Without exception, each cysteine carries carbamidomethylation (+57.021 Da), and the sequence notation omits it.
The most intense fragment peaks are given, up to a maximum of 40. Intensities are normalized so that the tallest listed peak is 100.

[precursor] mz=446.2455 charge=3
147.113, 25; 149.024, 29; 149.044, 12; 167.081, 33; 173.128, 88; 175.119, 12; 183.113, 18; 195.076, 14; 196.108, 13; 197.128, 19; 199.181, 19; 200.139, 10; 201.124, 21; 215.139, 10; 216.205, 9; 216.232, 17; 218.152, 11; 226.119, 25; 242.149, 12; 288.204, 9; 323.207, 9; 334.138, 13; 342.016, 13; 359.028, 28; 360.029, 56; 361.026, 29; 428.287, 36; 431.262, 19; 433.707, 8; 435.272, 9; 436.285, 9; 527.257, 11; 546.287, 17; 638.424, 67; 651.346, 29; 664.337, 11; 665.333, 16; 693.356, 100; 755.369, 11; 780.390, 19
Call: QVLLQEVENHK
Estimated confidence: 90%
Close rivals: none close
Mods: none | Formula: C58H97N17O19 | Calculated mass: 1335.7147 Da | Precursor error: +0.0 ppm | Share of listed intensity explained: 11% | Bonds covered: 3 of 10 | Protein: BCL2 interacting protein 1 (BNIP1, A0ABI0NZA1) | Protein's organism: Bos taurus | Observed mass: 1335.715 Da
Matched peaks: 147.113 -> y(1) +K, 527.257 -> y(4) +ENH, 755.369 -> y(6) +EV, 433.707 -> y(7)-NH3^2+, 546.287 -> y(9)-H2O^2+, 323.207 -> b(3)-H2O, 436.285 -> b(4)-H2O, 200.139 -> a(2)

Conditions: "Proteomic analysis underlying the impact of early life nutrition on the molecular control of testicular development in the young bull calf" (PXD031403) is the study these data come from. This one is from Bos taurus. The peptides result from digestion with trypsin. Precursors were fragmented using HCD; instrument: Q Exactive.